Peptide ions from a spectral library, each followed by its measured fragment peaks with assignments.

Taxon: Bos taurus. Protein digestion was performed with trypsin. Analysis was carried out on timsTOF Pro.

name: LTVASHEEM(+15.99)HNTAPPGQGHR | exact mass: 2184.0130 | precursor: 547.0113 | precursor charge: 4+
m/e, relative abundance, ion
369.200, 0.11, y3
497.258, 0.09, y4
526.208, 0.10, 
554.279, 0.24, y5
603.252, 0.08, 
634.306, 0.06, y6-NH3
651.332, 0.61, y6
731.358, 0.07, y7-NH3
748.386, 1.00, y7
819.422, 0.12, y8
920.470, 0.06, y9
1051.427, 0.06, 
1053.406, 0.12, 
1106.433, 0.07, 
1124.442, 0.09, 
1134.462, 0.08, 
1152.474, 0.17, 
1205.499, 0.10, 
1223.511, 0.17, 
1253.523, 0.10, 
1265.558, 0.08, b11
1305.549, 0.08, 
1324.560, 0.13, 
1348.595, 0.17, b12-H2O
1366.606, 0.28, b12
1393.617, 0.09, 
1409.651, 0.08, a13
1419.632, 0.26, b13-H2O
1437.644, 0.51, b13
1713.758, 0.07, y15
1800.783, 0.13, y16
1853.805, 0.09, y17-H2O
1871.823, 0.24, y17
1952.871, 0.10, y18-H2O
1970.890, 0.36, y18
2007.937, 0.06, y19-CH4SO
2053.919, 0.11, y19-H2O
2071.938, 0.30, y19
2167.003, 0.07, 
2185.021, 0.35, precursor
Estimated probability: 99%